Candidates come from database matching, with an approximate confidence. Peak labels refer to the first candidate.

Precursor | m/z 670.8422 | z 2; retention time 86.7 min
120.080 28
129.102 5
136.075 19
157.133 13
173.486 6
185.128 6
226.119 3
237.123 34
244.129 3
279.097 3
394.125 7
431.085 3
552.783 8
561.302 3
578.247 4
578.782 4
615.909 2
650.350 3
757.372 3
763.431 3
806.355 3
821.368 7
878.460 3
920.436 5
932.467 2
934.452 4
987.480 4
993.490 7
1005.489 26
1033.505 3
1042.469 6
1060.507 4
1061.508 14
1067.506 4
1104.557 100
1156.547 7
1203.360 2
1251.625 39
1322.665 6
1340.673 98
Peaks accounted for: 237.123 y(2), 650.350 y(6), 763.431 y(7), 878.460 y(8), 993.490 y(9), 1156.547 y(10), 578.782 y(10)++, 185.128 b(2), 578.247 b(5), 806.355 b(7), 934.452 b(8), 1005.489 b(9), 1104.557 b(10), 552.783 b(10)++, 1251.625 b(11), 987.480 b(9)-H2O, 157.133 a(2), 1340.673 prec, 244.129 internal DK, 279.097 internal YD, 394.125 internal YDD, 120.080 Imm-F, 136.075 Imm-Y
Proposed sequence: ALYDDIDKAVFA
P(correct): 99%
Modified residues: none
Monoisotopic mass: 1339.6660 Da
Precursor error: +2.9 ppm
Matched intensity: 85%
Bond coverage: 10 of 11
Taxon: Homo sapiens
Measured neutral mass: 1339.670 Da
Order not shown by the fragments: A1-L2

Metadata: Sample origin: Homo sapiens. The study characterises the HLA class I immunopeptidome of an Ewing sarcoma cell line expressing HLA-A*02:01 to find presented epitopes of the tumour-associated antigen LOXHD1. Cells were analysed before and after interferon gamma exposure, and the eluted peptides were fractionated into pools before LC-MS. The peptides were analyzed without enzymatic digestion. The peptides were measured on Orbitrap Fusion.